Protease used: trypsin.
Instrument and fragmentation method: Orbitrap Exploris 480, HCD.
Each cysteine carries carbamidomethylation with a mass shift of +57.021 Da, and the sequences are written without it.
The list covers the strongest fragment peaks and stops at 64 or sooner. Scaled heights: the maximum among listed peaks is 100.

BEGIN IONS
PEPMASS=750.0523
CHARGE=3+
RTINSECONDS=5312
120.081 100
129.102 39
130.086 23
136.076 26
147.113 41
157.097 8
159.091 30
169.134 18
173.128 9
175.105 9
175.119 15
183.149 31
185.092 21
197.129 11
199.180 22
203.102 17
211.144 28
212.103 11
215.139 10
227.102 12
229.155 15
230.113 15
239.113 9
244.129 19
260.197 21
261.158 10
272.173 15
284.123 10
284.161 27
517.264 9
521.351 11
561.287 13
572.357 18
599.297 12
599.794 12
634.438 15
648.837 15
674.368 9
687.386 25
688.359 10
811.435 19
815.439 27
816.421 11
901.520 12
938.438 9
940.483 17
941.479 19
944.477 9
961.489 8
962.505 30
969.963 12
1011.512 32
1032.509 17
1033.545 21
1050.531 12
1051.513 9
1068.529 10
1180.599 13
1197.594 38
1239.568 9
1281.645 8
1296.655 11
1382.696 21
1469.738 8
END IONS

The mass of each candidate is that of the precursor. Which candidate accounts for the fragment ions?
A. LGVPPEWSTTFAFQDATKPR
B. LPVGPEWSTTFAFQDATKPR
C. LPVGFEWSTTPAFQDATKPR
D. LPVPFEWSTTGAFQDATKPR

Choose B, LPVGPEWSTTFAFQDATKPR.

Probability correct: 99%
Peak identities: 120.081 [imm F]; 129.102 [int(VG-CO)]; 157.097 [int(VG)]; 159.091 [imm W]; 169.134 [int(PV-CO)]; 175.119 [y_1]; 183.149 [a_2]; 185.092 [int(TT-H2O)]; 197.129 [int(PV)]; 203.102 [int(TT)]; 211.144 [b_2]; 227.102 [int(PE)]; 272.173 [y_2]; 284.123 [int(GPE)]; 572.357 [y_5]; 687.386 [y_6]; 815.439 [y_7]; 941.479 [y_16²⁺]; 944.477 [y_8-H2O]; 962.505 [y_8]; 969.963 [y_17²⁺]; 1033.545 [y_9]; 1050.531 [b_10-H2O]; 1068.529 [b_10]; 1180.599 [y_10]; 1197.594 [b_11-H2O]; 1281.645 [y_11]; 1382.696 [y_12]; 1469.738 [y_13]